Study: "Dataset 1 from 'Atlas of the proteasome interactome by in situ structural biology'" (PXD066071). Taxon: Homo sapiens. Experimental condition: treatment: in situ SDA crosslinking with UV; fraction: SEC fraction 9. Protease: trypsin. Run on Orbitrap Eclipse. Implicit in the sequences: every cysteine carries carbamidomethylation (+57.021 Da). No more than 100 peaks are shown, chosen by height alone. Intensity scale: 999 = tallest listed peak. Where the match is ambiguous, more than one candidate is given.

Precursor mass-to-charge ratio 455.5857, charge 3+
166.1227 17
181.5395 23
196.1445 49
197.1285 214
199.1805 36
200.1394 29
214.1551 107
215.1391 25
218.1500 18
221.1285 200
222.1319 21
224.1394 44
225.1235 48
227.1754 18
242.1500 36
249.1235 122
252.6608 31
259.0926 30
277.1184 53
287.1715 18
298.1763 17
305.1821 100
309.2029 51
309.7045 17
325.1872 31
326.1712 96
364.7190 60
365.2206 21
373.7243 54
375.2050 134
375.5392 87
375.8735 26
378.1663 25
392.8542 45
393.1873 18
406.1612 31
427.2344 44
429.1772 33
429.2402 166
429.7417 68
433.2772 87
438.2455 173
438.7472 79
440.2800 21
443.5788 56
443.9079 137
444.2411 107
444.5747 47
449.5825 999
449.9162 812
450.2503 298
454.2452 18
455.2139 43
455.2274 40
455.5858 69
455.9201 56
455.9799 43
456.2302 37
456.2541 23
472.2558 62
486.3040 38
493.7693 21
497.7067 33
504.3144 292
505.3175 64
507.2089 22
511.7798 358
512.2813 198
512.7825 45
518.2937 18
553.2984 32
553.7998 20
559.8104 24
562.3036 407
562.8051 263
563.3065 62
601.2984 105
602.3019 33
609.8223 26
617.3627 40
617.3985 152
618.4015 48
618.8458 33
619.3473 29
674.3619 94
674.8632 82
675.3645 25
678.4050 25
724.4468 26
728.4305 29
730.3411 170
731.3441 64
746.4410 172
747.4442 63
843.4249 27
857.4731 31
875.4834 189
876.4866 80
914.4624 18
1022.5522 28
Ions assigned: y2 (218.1500); y3 (305.1821); y4 (433.2772); y5 (504.3144); y5++ (252.6608); y6 (617.3985); y6++ (309.2029); y7 (746.4410); y7++ (373.7243); y8 (875.4834); y8++ (438.2455); y9 (1022.5522); y9++ (511.7798); y10++ (562.3036); y10+++ (375.2050); y11++ (618.8458); b2 (242.1500); b11++ (609.8223); y2-H2O (200.1394); y3-H2O (287.1715); y5-H2O (486.3040); y7-H2O (728.4305); y7-H2O++ (364.7190); y8-H2O (857.4731); y8-H2O++ (429.2402); y10-H2O++ (553.2984); b2-H2O (224.1394); b2-NH3 (225.1235); b3-H2O (325.1872); b3-NH3 (326.1712); b4-H2O (472.2558); b5-H2O (601.2984); b6-H2O (730.3411); b7-H2O (843.4249); b8-H2O (914.4624); a2 (214.1551); precursor-H2O+++ (449.5825); precursor+++ (455.5858); int LT-H2O (197.1285); int LT (215.1391); int TF-CO (221.1285); int TF (249.1235); int EE (259.0926); int FE (277.1184); int TFE (378.1663); int FEE (406.1612); int TFEE (507.2089); int TF-CO 13C (222.1319); y6++ 13C (309.7045); y7-H2O++ 13C (365.2206); y10+++ 13C (375.5392); y10+++ 13C2 (375.8735); y8-H2O++ 13C (429.7417); y8++ 13C (438.7472); precursor-H2O+++ 13C (449.9162); precursor-H2O+++ 13C2 (450.2503); precursor+++ 13C (455.9201); precursor+++ 13C2 (456.2541); y5 13C (505.3175); y9++ 13C (512.2813); y9++ 13C2 (512.7825); y10-H2O++ 13C (553.7998); y10++ 13C (562.8051); y10++ 13C2 (563.3065); b5-H2O 13C (602.3019); y6 13C (618.4015); y11++ 13C (619.3473); b6-H2O 13C (731.3441); y7 13C (747.4442); y8 13C (876.4866)
Top hit: QLTFEEIAKSAK
Probability correct: 99%
Monoisotopic mass: 1363.7347 Da
Error: +0.4 ppm
Bond coverage: 11 of 11
From protein: 26S proteasome non-ATPase regulatory subunit 13 (PSMD13, Q9UNM6)
Residues: 290-301
Precursor neutral mass: 1363.735 Da
Stretches of unproven order: none